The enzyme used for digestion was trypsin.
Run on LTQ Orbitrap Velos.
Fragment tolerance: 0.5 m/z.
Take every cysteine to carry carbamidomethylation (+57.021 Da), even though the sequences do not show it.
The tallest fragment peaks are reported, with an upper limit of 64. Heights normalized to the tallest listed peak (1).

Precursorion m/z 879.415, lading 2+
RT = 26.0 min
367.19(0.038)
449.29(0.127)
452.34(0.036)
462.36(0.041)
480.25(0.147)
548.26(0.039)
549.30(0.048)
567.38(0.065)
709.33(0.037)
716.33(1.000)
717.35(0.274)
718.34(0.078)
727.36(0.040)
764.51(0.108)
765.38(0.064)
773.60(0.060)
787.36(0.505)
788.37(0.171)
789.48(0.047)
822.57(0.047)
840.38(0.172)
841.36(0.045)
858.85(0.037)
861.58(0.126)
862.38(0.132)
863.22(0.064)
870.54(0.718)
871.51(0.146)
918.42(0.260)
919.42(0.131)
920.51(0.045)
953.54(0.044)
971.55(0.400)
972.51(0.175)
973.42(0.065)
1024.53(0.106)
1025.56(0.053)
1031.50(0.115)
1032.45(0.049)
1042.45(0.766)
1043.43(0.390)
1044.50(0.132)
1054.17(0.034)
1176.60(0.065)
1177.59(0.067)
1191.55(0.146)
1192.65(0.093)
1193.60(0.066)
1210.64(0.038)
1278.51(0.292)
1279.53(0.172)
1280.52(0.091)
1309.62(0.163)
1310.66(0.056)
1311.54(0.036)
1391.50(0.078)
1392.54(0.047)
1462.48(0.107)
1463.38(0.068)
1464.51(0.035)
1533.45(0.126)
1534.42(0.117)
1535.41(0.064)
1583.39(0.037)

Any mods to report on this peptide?
No modifications to list.

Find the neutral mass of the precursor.
Subtract 1.00728 from the m/z and multiply the result by 2: 1756.815 Da.

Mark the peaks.
y3	449.29
y4	548.26
y6	716.33
y7	787.36
y8	918.42
y9	1031.50
y10	1191.55
y11	1278.51
y12	1391.50
b4	367.19
b5	480.25
b6	567.38
b7	727.36
b8	840.38
b9	971.55
b10	1042.45
b12	1210.64
b13	1309.62
b5-H2O	462.36
b6-H2O	549.30
b7-H2O	709.33
b9-H2O	953.54
b10-H2O	1024.53
a5	452.34
precursor-H2O++	870.54
y6 isotope	717.35
y7 isotope	788.37
b8 isotope	841.36
y8 isotope	919.42
b9 isotope	972.51
b10-H2O isotope	1025.56
y9 isotope	1032.45
b10 isotope	1043.43
y10 isotope	1192.65
y11 isotope	1279.53
b13 isotope	1310.66
y12 isotope	1392.54

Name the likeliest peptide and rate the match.
HSAALSCLMAPAVNCR
Certainty: almost certain, 99%

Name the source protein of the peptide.
Lengsin (Lgsn, Q7TT51), residues 403 to 418.

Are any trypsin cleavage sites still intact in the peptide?
Zero missed sites.

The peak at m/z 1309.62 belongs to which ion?
m/z: 1309.62 | Ion: b13 | Description: the first 13 residues (HSAALSCLMAPAV), charge 1+